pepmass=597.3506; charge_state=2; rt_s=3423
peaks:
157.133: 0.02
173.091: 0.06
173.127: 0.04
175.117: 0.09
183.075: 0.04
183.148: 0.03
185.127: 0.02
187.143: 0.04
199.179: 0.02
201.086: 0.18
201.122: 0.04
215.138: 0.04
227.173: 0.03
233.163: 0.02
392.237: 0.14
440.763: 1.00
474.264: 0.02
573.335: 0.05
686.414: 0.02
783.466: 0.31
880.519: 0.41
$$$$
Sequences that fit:
* EALPPLVEAVR (99%)
Elemental formula: C54H92N14O16
Monoisotopic mass: 1192.6816 Da
Precursor error: +4.2 ppm
Explained intensity: 90%
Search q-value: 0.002
Measured neutral mass: 1192.687 Da
Residues whose order the peaks leave open: E1-A2, E8-V10
Annotation: int. AL-CO 157.133, a2 173.091, y1 175.117, b2-H2O 183.075, int. AL 185.127, b2 201.086, y7^2 392.237, y8^2 440.763, y4 474.264, y5 573.335, y6 686.414, y7 783.466, y8 880.519

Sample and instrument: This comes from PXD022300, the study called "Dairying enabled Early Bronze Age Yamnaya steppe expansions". Recorded for this sample: organism: Homo sapiens; material: dental calculus (ancient). Proteolytic enzyme: trypsin. Which instrument? Q Exactive HF.